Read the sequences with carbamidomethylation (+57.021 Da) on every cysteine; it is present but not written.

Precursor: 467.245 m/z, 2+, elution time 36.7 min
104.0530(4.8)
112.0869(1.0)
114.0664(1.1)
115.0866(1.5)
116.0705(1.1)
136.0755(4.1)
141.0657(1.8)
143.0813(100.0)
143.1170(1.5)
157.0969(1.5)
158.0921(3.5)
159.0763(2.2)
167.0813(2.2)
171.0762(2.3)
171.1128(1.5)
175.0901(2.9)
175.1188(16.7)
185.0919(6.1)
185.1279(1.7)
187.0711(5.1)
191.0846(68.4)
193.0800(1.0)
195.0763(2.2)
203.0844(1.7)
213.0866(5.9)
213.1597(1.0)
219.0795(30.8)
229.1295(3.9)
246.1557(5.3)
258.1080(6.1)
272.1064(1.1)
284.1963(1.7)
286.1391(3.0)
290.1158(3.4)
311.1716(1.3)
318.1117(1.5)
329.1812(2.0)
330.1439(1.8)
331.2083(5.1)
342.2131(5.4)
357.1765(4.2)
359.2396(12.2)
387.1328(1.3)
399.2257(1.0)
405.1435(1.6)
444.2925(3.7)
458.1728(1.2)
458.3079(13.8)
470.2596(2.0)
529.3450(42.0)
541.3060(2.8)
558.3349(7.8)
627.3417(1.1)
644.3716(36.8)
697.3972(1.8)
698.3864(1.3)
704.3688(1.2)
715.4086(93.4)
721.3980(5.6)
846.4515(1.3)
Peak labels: 175.1188: y1, 246.1557: y2, 359.2396: y3, 458.3079: y4, 529.3450: y5, 644.3716: y6, 715.4086: y7, 846.4515: y8, 219.0795: b2, 290.1158: b3, 405.1435: b4, 158.0921: y1-NH3, 229.1295: y2-NH3, 342.2131: y3-NH3, 627.3417: y6-NH3, 697.3972: y7-H2O, 698.3864: y7-NH3, 272.1064: b3-H2O, 387.1328: b4-H2O, 458.1728: b5-H2O, 191.0846: a2, 143.1170: int(AV-CO), 159.0763: int(AD-CO), 171.1128: int(AV), 175.0901: int(MA-CO), 185.1279: int(LA), 187.0711: int(AD), 203.0844: int(MA), 213.1597: int(VL), 258.1080: int(ADA), 284.1963: int(AVL), 286.1391: int(DAV), 318.1117: int(MAD), 357.1765: int(ADAV), 399.2257: int(DAVL), 104.0530: imm(M), 112.0869: imm(R-NH3)
Peptide call: SMADAVLAR
Confidence: 99%
Elemental formula: C38H68N12O13S
Calculated mass: 932.4750 Da
Observed mass: 932.475 Da
Order not fixed by the main ion series: none

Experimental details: Sample species: Homo sapiens. Recorded for this sample: method: Q Exactive, LC-MS/MS. Which fragmentation method? HCD.